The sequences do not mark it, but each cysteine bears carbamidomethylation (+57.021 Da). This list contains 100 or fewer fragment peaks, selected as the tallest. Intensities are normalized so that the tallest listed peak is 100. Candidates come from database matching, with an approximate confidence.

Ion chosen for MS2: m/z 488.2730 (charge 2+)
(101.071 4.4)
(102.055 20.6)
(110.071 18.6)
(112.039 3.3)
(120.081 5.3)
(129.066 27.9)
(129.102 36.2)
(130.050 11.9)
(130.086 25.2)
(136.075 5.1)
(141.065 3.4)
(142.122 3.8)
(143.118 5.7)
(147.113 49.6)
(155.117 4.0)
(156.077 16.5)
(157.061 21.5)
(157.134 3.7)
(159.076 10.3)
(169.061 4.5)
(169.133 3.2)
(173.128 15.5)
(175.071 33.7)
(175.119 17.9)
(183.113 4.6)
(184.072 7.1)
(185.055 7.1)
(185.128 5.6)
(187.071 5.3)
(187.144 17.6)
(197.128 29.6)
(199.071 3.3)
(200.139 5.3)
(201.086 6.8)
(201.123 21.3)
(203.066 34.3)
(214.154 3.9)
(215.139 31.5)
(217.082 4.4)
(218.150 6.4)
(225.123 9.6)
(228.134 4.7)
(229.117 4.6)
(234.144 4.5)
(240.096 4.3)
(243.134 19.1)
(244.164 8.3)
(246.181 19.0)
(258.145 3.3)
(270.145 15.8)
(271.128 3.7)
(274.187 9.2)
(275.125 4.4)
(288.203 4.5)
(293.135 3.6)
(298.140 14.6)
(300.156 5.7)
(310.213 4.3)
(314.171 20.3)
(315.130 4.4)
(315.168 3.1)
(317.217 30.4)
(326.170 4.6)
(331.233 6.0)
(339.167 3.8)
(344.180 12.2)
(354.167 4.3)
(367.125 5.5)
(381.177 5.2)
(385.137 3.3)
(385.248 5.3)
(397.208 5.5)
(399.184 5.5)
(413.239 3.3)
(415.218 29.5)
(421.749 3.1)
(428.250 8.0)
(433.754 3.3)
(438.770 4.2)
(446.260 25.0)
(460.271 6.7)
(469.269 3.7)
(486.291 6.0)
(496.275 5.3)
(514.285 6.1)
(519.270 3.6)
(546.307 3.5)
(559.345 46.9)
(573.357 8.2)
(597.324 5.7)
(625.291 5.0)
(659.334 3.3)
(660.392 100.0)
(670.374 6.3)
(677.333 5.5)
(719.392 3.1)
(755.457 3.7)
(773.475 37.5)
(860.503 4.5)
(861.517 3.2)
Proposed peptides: {"DSITLLDAK": "confident, 98%"}
Elemental formula: C42H74N10O16; Explained intensity: 41%; Source protein: Mdm2-binding protein (MTBP, Q96DY7); Location: 596-604; Species: Homo sapiens; Order not shown by the fragments: L6-D7
Assignments:
660.39: y6
147.11: y1
559.35: y5
773.48: y7
129.10: y1-H2O
203.07: b2
175.07: a2
130.09: y1-NH3
446.26: y4
201.12: y2-NH3
298.14: b3-H2O
428.25: y4-H2O
185.06: b2-H2O
218.15: y2
300.16: int(LDA)
399.18: b4-H2O
200.14: y2-H2O
860.50: y8
413.24: int(LLDA)
421.75: y8-H2O²⁺
315.17: y3-H2O

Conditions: Species sampled: Homo sapiens. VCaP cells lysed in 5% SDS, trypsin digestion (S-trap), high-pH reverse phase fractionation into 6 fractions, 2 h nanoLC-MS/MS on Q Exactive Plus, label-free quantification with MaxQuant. Conditions of this sample: strain: VCaP; material: prostate cancer cell line. Peptides were generated by digestion with trypsin. MS/MS on Q Exactive Plus, fragmentation by HCD.